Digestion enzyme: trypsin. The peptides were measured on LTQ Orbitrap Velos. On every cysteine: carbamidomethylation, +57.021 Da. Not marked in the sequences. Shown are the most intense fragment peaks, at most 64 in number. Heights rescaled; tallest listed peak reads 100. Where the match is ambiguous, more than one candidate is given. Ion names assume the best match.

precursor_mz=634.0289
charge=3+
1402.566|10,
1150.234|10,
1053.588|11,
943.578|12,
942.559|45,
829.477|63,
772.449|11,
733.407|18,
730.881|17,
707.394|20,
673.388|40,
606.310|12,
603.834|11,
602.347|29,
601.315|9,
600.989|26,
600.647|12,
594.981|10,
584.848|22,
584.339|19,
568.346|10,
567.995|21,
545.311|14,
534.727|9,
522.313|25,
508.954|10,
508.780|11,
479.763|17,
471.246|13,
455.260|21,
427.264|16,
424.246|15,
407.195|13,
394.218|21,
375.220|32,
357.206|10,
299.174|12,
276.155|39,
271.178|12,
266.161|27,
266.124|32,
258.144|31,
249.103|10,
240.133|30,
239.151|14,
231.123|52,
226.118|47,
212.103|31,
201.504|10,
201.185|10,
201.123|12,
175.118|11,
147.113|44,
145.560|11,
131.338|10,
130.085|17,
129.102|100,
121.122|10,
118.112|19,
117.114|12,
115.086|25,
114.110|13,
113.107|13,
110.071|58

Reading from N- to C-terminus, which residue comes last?
K (lysine).

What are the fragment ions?
110.071 is imm H; 129.102 is y1-H2O; 130.085 is y1-NH3; 147.113 is y1; 212.103 is internal PN; 226.118 is internal PQ; 258.144 is y2-H2O; 266.124 is internal HQ; 266.161 is b2; 276.155 is y2; 375.220 is y3; 394.218 is b3; 471.246 is b8-NH3(2+); 479.763 is b8(2+); 522.313 is b4; 584.339 is y12(2+); 602.347 is y6; 673.388 is y7; 733.407 is b6; 772.449 is y8; 829.477 is y9; 942.559 is y10; 1053.588 is b9-H2O

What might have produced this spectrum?
KHQKPNPQLGVAGGIVEK (confidence 99%)

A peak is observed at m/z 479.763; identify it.
The signal at m/z 479.763 corresponds to b8(2+), namely the first 8 residues (KHQKPNPQ), charge 2+.

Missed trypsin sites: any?
1 skipped, after K1.

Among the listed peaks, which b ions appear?
b2, b3, b4, b6 and b8.

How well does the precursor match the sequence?
By calculation the m/z is 634.0303, which means an error of -2.2 ppm.